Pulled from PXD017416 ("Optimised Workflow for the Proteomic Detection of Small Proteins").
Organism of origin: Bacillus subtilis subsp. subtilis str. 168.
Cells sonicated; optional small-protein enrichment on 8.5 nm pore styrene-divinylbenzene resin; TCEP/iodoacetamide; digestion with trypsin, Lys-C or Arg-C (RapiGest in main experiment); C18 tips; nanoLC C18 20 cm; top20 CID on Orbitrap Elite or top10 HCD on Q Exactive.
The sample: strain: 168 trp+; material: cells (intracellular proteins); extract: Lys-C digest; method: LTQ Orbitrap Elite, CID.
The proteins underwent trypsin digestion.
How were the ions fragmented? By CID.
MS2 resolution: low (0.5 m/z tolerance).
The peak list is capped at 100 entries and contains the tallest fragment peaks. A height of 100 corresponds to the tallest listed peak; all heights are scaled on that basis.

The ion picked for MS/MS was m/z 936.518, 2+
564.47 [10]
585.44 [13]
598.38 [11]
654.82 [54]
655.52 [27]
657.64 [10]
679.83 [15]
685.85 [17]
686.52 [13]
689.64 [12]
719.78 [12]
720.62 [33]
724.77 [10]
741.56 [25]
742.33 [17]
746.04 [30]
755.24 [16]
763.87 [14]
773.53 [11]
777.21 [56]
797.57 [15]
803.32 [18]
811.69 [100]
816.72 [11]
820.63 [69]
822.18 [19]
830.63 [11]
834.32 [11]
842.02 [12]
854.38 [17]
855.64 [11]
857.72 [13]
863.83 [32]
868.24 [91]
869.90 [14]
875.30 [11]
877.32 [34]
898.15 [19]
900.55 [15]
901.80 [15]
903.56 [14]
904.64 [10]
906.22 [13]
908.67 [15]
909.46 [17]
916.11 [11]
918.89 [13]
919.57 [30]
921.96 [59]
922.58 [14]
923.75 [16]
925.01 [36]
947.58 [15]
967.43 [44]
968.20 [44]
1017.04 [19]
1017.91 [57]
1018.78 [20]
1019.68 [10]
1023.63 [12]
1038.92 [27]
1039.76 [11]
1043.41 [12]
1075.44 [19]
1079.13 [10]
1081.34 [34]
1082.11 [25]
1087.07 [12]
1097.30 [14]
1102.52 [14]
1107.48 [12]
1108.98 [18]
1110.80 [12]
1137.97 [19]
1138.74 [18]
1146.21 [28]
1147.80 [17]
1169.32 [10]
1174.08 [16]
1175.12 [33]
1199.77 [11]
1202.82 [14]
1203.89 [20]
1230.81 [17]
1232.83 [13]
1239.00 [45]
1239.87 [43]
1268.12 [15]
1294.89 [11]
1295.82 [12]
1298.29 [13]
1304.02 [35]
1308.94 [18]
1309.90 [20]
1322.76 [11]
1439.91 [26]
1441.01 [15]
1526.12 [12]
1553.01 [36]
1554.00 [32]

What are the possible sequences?
AIQEDALLALNRMLSIT
Confidence in the match: 98%

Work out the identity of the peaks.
[(564.47, "y5"), (720.62, "y6"), (741.56, "b7"), (777.21, "b14++"), (820.63, "b15++"), (877.32, "b16++"), (908.67, "b9-NH3"), (947.58, "y8"), (1038.92, "b10"), (1039.76, "b10 iso1"), (1308.94, "b12"), (1439.91, "b13"), (1441.01, "b13 iso1"), (1553.01, "b14"), (1554.00, "b14 iso1")]

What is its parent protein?
Quinolinate synthase (nadA, Q9KWZ1), residues 352 to 368.

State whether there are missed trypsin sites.
1 found, after R12.

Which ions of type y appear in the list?
y5, y6 and y8.